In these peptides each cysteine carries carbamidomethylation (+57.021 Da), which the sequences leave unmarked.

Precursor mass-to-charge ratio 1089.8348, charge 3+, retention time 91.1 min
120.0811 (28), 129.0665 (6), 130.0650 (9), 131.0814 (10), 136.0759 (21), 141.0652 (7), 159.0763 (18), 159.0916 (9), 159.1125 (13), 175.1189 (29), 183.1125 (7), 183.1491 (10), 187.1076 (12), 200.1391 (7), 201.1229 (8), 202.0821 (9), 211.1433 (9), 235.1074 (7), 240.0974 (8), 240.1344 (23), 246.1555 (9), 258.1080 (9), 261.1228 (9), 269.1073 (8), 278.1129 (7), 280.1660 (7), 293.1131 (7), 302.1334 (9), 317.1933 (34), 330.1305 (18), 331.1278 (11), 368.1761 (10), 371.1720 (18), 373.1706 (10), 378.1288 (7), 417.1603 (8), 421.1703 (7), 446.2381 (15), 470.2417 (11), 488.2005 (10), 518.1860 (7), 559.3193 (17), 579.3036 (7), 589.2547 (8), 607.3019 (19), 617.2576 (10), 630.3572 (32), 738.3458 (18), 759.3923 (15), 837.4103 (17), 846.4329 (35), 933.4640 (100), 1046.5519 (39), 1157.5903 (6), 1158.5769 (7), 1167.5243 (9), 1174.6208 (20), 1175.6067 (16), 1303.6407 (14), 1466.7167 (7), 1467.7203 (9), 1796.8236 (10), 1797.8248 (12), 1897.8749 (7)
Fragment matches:
120.0811  imm F
131.0814  a2
136.0759  imm Y
141.0652  b2-H2O
159.0763  b2
159.1125  int(SV-CO)
175.1189  y1
183.1125  int(LS-H2O)
183.1491  int(PL-CO)
187.1076  int(SV)
201.1229  int(LS)
202.0821  int(SN)
211.1433  int(PL)
240.0974  int(EQ-H2O)
240.1344  b3-H2O
246.1555  y2
258.1080  int(EQ)
269.1073  int(HM)
280.1660  y5^2
293.1131  int(EY)
302.1334  int(SVD)
317.1933  y3
330.1305  int(VDD)
331.1278  int(SNE)
368.1761  int(VHM)
371.1720  int(PLC)
373.1706  b4
378.1288  int(DDF)
417.1603  int(SVDD)
421.1703  int(YEQ)
446.2381  y4
470.2417  int(PLCV)
488.2005  b5
559.3193  y5
579.3036  y11-NH3^2
607.3019  int(PLCVH)
617.2576  b6-H2O
630.3572  y6
738.3458  int(PLCVHM)
759.3923  y7
846.4329  y8
933.4640  y9
1046.5519  y10
1157.5903  y11-NH3
1174.6208  y11
1303.6407  y12
1466.7167  y13
1467.7203  y13 isotope
1796.8236  y16
1797.8248  y16 isotope
Rank 1: ASVDDFPLCVHMVSNEYEQLSSEALEAAR 0.99
Elemental formula: C139H215N37O50S2
Mass error: -1.0 ppm
Matched intensity: 86%
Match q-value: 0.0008
Protein: 60S ribosomal protein L10 (AFUA_2G09210, Q4X1P8)
Protein positions: 41-69
Organism: Aspergillus fumigatus
Precursor neutral mass: 3266.483 Da
Residues whose order the peaks leave open: A1-S2, V3-D4, F6-V13, S14-E16

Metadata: Organism: Aspergillus fumigatus CEA10. Sample details: strain: CEA10; extract: SDS buffer extract. The protein sample was treated with trypsin for digestion. Measured on Q Exactive HF.